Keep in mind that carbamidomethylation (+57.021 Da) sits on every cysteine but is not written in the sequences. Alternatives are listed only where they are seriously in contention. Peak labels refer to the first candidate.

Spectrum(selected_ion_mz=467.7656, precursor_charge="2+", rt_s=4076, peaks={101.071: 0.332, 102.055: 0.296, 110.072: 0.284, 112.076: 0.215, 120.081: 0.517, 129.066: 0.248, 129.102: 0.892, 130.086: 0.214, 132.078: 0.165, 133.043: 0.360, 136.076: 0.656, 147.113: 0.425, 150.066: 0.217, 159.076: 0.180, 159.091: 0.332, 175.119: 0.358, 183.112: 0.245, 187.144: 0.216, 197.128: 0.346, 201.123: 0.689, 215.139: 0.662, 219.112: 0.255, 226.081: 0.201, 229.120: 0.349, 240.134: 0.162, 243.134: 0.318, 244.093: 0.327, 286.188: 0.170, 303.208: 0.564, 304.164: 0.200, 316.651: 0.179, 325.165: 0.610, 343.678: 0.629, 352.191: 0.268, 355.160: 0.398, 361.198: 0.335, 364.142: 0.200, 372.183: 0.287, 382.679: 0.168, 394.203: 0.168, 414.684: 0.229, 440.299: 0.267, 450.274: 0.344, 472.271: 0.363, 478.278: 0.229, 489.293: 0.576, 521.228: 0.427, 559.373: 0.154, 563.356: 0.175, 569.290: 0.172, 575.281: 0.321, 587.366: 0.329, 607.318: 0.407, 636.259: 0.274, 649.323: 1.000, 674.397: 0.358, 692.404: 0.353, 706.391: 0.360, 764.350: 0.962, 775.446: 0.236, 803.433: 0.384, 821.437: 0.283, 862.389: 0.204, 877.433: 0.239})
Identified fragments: 102.055 (Imm-E), 120.081 (Imm-F), 129.102 (y1-H2O), 130.086 (y1-NH3), 147.113 (y1), 215.139 (a2), 243.134 (b2), 303.208 (y2), 372.183 (b3), 450.274 (y3), 563.356 (y4), 674.397 (y5-H2O), 692.404 (y5), 803.433 (y6-H2O), 821.437 (y6)
Best hit: IEEIFK[Formyl]K, probability 0.90
Mods: formylation on K6; Chemical formula: C44H71N9O13; Calculated mass: 933.5171 Da; Backbone bonds with an ion: 6 of 6; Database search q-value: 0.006; Organism: Mus musculus; Observed mass: 933.517 Da; Order not shown by the fragments: none

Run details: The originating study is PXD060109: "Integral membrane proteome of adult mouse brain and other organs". Taxonomy: Mus musculus. Conditions of this sample: genotype: wild type; material: skeletal muscle; extract: integral membrane fraction (carbonate-extracted); time: adult. Cleaved with trypsin.